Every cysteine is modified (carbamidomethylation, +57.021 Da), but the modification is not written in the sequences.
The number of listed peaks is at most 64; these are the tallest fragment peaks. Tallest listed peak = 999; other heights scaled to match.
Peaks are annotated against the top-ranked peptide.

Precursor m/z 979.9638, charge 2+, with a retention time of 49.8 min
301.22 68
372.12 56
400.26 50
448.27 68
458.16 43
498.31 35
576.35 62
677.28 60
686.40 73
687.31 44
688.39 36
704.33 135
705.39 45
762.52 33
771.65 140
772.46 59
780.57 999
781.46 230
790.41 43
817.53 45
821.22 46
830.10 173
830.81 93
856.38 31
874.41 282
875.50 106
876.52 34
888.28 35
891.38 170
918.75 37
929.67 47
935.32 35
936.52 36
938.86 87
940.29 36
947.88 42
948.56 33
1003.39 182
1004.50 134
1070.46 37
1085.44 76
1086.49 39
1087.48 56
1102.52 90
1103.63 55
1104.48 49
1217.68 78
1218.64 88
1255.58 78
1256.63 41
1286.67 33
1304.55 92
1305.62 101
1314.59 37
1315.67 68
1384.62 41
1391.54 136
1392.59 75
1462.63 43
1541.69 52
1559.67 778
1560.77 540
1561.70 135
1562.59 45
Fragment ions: y4 = 448.27 | y5 = 576.35 | y6 = 704.33 | y8 = 874.41 | y9 = 1003.39 | y10 = 1102.52 | y11 = 1217.68 | y12 = 1304.55 | y13 = 1391.54 | y14 = 1462.63 | y15 = 1559.67 | y15²⁺ = 780.57 | y16²⁺ = 830.10 | b3 = 301.22 | b4 = 400.26 | b13 = 1255.58 | y8-H2O = 856.38 | y12-H2O = 1286.67 | y15-H2O = 1541.69 | a4 = 372.12 | y6 13C = 705.39 | y8 13C = 875.50 | y9 13C = 1004.50 | y10 13C = 1103.63 | b13 13C = 1256.63 | y13 13C = 1392.59 | y15 13C = 1560.77
Best match: GGWVPASSDVEGLQQSDAR (prob. 99%)
PTMs: none
Calculated mass: 1957.9130 Da
Share of listed intensity explained: 66%
Bond coverage: 12 of 18
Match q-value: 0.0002
Source protein: RNA-binding protein (TCDM_00519, V5BWY8)
Location: 6-24
Organism: Trypanosoma cruzi
Precursor neutral mass: 1957.913 Da
Order taken from the database: G1-W3, G12-L13, S16-R19

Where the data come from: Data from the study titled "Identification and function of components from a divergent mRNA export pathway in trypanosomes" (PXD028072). Sample organism: Trypanosoma cruzi Dm28c. Recorded for this sample: strain: Dm28c; genotype: wild type. Cleavage enzyme: trypsin. The mass spectrometer was LTQ Orbitrap XL ETD. Fragments were measured at unit resolution, so match them within 0.5 m/z.